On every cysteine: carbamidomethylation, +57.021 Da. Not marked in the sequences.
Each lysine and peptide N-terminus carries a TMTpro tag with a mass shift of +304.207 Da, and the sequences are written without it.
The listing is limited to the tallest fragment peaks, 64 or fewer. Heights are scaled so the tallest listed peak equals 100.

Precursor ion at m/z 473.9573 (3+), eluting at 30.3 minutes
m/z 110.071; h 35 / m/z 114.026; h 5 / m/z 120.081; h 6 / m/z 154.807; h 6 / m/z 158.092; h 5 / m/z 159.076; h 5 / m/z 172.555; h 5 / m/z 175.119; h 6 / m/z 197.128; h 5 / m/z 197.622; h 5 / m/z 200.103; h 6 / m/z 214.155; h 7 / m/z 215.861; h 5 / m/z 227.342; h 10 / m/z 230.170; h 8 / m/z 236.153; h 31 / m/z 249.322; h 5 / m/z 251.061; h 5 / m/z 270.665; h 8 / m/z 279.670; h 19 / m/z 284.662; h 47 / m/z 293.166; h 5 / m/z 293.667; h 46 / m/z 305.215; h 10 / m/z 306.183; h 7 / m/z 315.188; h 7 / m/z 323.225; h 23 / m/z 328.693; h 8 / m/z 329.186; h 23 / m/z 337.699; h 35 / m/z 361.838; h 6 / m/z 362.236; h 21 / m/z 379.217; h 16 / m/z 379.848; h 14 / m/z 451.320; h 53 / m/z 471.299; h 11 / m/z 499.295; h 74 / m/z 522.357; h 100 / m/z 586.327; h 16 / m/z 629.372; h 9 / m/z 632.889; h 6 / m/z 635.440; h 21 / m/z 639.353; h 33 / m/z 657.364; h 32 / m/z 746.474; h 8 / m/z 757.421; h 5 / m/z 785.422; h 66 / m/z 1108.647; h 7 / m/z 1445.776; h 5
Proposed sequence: GHSAQIAK
Confidence: 99%
Precursor mass error: +0.7 ppm
Explained intensity: 68%
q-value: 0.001
Observed mass: 1418.850 Da
Order not fixed by the main ion series: none
Ions assigned:
ion	m/z
immonium H	110.071
int. SA	159.076
int. AQ	200.103
b3-H2O++	284.662
b3++	293.667
whole tag	305.215
b4++	329.186
b1	362.236
y1	451.320
a2	471.299
b2	499.295
y2	522.357
b3	586.327
a4	629.372
y3	635.440
b4-H2O	639.353
b4	657.364
y4-NH3	746.474
b5	785.422

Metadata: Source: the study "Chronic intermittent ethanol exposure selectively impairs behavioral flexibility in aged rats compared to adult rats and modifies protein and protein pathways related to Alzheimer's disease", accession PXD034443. Sample source (organism): Rattus norvegicus. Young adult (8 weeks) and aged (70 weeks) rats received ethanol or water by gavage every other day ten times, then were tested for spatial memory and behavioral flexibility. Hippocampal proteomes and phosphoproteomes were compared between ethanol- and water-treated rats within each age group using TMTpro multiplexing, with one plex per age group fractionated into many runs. Experimental condition: material: hippocampus; time: young adult (8 weeks old at start); tmt mix: ethanol gavage and water gavage rats; fraction: 6. Digest: trypsin. What were the spectra measured on? Q Exactive HF.